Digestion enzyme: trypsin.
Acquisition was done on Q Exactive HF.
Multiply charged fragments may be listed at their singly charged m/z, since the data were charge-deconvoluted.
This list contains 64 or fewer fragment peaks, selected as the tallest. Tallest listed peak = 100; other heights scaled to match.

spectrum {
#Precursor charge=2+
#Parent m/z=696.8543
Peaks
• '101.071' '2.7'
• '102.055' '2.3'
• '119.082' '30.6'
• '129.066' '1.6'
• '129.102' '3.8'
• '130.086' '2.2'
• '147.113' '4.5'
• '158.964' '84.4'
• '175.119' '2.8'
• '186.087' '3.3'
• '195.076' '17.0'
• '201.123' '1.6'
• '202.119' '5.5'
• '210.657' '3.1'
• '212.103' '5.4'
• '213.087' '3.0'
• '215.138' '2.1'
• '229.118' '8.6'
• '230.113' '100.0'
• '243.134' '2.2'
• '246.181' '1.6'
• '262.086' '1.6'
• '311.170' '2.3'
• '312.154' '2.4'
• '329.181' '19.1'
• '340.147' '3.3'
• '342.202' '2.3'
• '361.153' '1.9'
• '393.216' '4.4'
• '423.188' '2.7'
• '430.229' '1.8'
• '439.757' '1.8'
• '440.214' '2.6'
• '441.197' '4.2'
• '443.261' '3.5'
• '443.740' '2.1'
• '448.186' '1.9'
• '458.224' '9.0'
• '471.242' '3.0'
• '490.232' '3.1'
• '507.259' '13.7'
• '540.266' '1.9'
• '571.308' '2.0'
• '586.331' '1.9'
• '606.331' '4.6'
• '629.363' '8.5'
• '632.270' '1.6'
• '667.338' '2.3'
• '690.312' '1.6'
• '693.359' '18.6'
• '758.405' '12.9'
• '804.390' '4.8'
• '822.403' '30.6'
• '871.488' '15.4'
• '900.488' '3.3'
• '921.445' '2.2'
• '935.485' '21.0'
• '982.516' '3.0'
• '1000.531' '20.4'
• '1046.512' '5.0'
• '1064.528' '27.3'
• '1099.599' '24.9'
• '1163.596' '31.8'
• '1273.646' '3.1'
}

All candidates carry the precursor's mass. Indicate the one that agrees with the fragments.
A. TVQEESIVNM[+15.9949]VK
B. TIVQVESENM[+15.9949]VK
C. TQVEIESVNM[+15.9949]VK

TQVEIESVNM[+15.9949]VK (C). The b and y ion matches total 10 for A, 6 for B and 14 for C.

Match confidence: very strong, 99%
Assigned peaks: immonium Q = 101.071; immonium E = 102.055; y1-H2O = 129.102; y1-NH3 = 130.086; y1 = 147.113; internal VE-CO = 201.123; a2 = 202.119; b2-H2O = 212.103; b2-NH3 = 213.087; internal EI-CO = 215.138; internal VE = 229.118; b2 = 230.113; internal EI = 243.134; y2 = 246.181; internal NM[+15.9949] = 262.086; b3-H2O = 311.170; b3-NH3 = 312.154; b3 = 329.181; internal VEI = 342.202; internal VNM[+15.9949] = 361.153; y3 = 393.216; a4 = 430.229; b4-H2O = 440.214; b4-NH3 = 441.197; y4-CH4SO = 443.261; internal SVNM[+15.9949] = 448.186; b4 = 458.224; internal VEIE = 471.242; y4-NH3 = 490.232; y4 = 507.259; b5 = 571.308; y5 = 606.331; y6-CH4SO = 629.363; y6 = 693.359; y7-CH4SO = 758.405; y7-H2O = 804.390; y7 = 822.403; y8-CH4SO = 871.488; y8 = 935.485; y9-CH4SO = 1000.531; y9-H2O = 1046.512; y9 = 1064.528; y10-CH4SO = 1099.599; y10 = 1163.596; y11-H2O = 1273.646